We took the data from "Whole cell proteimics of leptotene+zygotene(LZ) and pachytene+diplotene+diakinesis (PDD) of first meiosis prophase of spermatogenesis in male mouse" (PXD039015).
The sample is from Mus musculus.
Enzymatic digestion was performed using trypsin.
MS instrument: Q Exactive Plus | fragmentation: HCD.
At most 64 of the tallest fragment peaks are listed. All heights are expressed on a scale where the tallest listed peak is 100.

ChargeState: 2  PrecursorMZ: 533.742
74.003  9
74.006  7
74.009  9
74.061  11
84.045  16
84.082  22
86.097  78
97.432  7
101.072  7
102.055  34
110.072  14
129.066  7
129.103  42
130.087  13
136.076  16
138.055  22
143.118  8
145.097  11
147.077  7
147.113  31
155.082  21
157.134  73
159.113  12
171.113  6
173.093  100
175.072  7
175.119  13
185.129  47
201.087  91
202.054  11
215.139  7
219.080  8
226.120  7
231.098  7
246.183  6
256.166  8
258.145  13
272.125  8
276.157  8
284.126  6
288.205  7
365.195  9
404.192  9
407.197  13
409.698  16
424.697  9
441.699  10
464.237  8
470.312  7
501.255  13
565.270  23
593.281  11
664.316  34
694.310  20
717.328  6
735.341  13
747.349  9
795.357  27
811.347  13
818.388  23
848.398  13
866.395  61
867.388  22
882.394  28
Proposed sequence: AEATESAMEK
Estimated confidence: 0.99
Mods: none; Formula: C42H71N11O19S; Monoisotopic mass: 1065.4648 Da; Bond coverage: 7 of 9; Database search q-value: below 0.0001; Protein: Heterogeneous nuclear ribonucleoproteins A2/B1 (Hnrnpa2b1, A0ABA7IW04); Location: 22-31; Organism: Mus musculus; Observed mass: 1065.469 Da; Residues whose order the peaks leave open: A1-E2, S6-A7
Explained peaks: 74.061 is T immonium, 84.045 is E-H2O immonium, 84.082 is K-NH3 immonium, 102.055 is E immonium, 129.103 is y1-H2O, 130.087 is y1-NH3, 147.113 is y1, 173.093 is a2, 201.087 is b2, 258.145 is y2-H2O, 272.125 is b3, 276.157 is y2, 407.197 is y3, 424.697 is y8-H2O++, 565.270 is y5, 694.310 is y6, 795.357 is y7, 866.395 is y8